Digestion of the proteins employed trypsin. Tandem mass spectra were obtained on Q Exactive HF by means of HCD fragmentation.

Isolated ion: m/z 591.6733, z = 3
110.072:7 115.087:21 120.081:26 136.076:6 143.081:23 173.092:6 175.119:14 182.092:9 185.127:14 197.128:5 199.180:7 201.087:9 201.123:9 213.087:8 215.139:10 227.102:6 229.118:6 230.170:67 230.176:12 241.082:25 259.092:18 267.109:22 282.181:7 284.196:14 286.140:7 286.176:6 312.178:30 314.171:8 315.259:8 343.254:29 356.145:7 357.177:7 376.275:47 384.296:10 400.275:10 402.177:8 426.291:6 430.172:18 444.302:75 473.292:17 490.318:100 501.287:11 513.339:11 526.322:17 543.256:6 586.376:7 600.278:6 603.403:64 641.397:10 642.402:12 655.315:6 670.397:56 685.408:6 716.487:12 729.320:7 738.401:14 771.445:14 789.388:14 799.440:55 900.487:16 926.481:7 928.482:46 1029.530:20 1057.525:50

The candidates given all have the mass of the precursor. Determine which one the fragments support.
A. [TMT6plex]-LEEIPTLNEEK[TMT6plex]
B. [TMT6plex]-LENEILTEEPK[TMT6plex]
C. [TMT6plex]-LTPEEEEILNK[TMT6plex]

Answer: C

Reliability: 0.99
Identified fragments: 227.10 [int. PE]; 230.17 [cleaved tag]; 241.08 [int. EE-H2O]; 259.09 [int. EE]; 315.26 [a1]; 343.25 [b1]; 356.15 [int. PEE]; 376.28 [y1]; 426.29 [b2-H2O]; 444.30 [b2]; 473.29 [y2-NH3]; 490.32 [y2]; 586.38 [y3-NH3]; 603.40 [y3]; 642.40 [a4]; 670.40 [b4]; 716.49 [y4]; 771.45 [a5]; 799.44 [b5]; 900.49 [a6]; 928.48 [b6]; 1029.53 [a7]; 1057.53 [b7]